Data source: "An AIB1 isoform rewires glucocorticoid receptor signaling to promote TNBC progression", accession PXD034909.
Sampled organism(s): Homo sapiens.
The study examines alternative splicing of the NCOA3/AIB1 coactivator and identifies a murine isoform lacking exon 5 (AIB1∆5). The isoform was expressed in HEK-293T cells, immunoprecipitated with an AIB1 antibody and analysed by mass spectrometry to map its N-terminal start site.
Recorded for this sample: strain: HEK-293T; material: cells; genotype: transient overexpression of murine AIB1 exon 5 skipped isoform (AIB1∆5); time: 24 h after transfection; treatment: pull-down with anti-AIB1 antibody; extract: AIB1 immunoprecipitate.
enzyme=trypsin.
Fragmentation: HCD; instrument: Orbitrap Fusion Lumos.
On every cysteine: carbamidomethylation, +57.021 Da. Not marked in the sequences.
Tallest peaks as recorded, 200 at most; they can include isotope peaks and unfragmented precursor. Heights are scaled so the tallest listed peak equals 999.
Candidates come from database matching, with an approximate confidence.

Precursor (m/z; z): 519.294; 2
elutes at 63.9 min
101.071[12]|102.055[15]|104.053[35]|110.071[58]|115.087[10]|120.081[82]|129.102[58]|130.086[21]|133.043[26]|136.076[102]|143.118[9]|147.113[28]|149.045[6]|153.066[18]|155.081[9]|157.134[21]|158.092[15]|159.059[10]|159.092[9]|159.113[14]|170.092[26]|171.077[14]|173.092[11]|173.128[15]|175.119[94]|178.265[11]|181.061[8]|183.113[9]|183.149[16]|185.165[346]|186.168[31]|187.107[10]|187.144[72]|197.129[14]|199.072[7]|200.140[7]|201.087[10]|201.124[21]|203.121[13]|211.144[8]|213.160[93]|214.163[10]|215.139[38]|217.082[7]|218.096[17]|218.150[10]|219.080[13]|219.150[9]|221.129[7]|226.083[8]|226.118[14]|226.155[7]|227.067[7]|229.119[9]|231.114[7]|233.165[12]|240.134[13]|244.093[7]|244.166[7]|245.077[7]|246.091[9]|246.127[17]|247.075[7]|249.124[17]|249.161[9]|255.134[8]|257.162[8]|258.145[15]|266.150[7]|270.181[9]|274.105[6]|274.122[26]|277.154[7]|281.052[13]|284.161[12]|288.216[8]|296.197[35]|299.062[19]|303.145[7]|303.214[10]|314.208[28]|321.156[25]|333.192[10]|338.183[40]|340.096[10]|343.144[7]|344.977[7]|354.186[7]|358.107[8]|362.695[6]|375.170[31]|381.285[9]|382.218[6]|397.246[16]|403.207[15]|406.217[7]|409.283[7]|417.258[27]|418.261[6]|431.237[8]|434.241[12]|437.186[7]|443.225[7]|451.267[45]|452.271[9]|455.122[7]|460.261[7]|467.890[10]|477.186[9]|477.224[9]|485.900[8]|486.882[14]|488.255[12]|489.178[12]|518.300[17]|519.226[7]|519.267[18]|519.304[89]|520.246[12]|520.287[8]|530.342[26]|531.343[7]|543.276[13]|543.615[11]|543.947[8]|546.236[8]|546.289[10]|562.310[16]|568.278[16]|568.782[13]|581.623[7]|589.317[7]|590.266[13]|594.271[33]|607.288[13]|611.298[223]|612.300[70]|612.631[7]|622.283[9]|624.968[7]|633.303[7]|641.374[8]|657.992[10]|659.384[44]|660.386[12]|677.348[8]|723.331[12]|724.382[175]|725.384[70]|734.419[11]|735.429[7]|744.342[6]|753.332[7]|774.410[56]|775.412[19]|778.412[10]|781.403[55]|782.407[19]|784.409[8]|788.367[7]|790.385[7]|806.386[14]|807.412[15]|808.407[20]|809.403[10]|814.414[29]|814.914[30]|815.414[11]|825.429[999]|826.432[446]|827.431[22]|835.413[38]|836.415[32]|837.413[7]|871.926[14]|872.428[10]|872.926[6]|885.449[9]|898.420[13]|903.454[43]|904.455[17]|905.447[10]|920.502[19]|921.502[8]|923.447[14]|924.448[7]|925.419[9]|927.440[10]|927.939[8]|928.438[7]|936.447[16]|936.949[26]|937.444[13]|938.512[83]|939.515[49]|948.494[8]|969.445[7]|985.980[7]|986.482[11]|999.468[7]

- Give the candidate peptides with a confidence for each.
  VITLCLYR
Confidence: 99%

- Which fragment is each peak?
  175.119 → y1
338.183 → y2
451.267 → y3
611.298 → y4
724.382 → y5
362.695 → y5++
825.429 → y6
938.512 → y7
213.160 → b2
314.208 → b3
158.092 → y1-NH3
321.156 → y2-NH3
434.241 → y3-NH3
594.271 → y4-NH3
807.412 → y6-H2O
808.407 → y6-NH3
920.502 → y7-H2O
296.197 → b3-H2O
409.283 → b4-H2O
185.165 → a2
187.144 → int. IT-CO
197.129 → int. IT-H2O
215.139 → int. IT
246.127 → int. LC-CO
249.161 → int. LY-CO
274.122 → int. LC
277.154 → int. LY
375.170 → int. TLC
437.186 → int. CLY
488.255 → int. ITLC
133.043 → imm(C(cam))
136.076 → imm(Y)
186.168 → a2 isotope
214.163 → b2 isotope
452.271 → y3 isotope
612.300 → y4 isotope
725.384 → y5 isotope
826.432 → y6 isotope
827.431 → y6 2nd isotope
921.502 → y7-H2O isotope
939.515 → y7 isotope

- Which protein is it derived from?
  Cleavage and polyadenylation specificity factor subunit 1 (CPSF1, Q10570), residues 695 to 702.

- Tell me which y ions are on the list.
  y1, y2, y3, y4, y5, y6 and y7.

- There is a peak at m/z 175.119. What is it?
  The peak at m/z 175.119 belongs to y1, i.e. the last residue (R), charge 1+.

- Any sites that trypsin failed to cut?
  No site was missed.